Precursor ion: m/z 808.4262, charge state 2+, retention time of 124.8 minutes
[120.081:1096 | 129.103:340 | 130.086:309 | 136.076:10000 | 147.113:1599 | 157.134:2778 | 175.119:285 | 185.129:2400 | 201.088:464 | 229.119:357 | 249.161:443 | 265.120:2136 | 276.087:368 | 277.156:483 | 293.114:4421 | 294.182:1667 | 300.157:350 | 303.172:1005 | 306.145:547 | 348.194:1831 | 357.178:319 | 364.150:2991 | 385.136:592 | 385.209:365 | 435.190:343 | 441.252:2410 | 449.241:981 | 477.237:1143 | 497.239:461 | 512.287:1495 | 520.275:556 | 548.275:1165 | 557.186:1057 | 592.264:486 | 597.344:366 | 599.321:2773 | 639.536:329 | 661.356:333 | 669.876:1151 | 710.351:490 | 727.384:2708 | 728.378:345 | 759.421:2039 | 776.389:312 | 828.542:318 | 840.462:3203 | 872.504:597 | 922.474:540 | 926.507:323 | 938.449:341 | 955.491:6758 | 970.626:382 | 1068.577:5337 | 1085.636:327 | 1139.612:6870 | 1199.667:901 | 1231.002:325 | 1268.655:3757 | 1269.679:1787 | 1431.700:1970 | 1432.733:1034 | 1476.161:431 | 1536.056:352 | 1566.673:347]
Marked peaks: 147.113 y1 | 294.182 y2 | 441.252 y3 | 512.287 y4 | 599.321 y5 | 727.384 y6 | 840.462 y7 | 955.491 y8 | 1068.577 y9 | 1139.612 y10 | 1268.655 y11 | 185.129 b2 | 348.194 b3 | 477.237 b4 | 548.275 b5 | 661.356 b6 | 776.389 b7 | 129.103 y1-H2O | 130.086 y1-NH3 | 277.156 y2-NH3 | 710.351 y6-NH3 | 157.134 a2 | 449.241 a4 | 520.275 a5 | 201.088 int EA | 229.119 int LD | 265.120 int YE-CO | 293.114 int YE | 300.157 int ALD | 306.145 int SAF | 357.178 int DLQ | 364.150 int YEA | 120.081 imm F | 136.076 imm Y
Assignment: ALYEALDLQSAFFK - 0.99
Modifications: none
Molecular formula: C77H114N16O22
Precursor error: +5.2 ppm
Matched intensity: 79%
Organism: Mus musculus
Order not fixed by the main ion series: A1-L2

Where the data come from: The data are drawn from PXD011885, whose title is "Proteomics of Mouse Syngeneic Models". The sample under study is from Mus musculus. Sample details: strain: EL4; tumor type: T cell lymphoma; extract: membrane-enriched fraction. The peptides come from proteins digested with trypsin. Instrument: Q Exactive, HCD.